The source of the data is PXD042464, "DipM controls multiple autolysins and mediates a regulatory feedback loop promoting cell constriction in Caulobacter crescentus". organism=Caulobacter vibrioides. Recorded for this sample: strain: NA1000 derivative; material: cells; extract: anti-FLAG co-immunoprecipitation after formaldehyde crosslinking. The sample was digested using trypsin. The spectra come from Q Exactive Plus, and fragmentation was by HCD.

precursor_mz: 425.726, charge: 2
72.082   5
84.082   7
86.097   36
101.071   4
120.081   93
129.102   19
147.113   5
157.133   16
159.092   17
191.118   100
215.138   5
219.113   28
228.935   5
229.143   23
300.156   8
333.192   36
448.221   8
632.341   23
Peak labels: 147.113 = y1, 333.192 = y2, 448.221 = y3, 632.341 = y5, 219.113 = b2, 129.102 = y1-H2O, 191.118 = a2, 300.156 = int. AID, 84.082 = immonium K-NH3, 86.097 = immonium L/I, 120.081 = immonium F, 159.092 = immonium W
Proposed sequence: AFAIDWK
Chance of being right: 0.99
Elemental formula: C42H59N9O10; Calculated mass: 849.4385 Da; Explained intensity: 86%; Taxon: Caulobacter vibrioides; Observed mass: 849.437 Da; Order taken from the database: A1-F2, A3-I4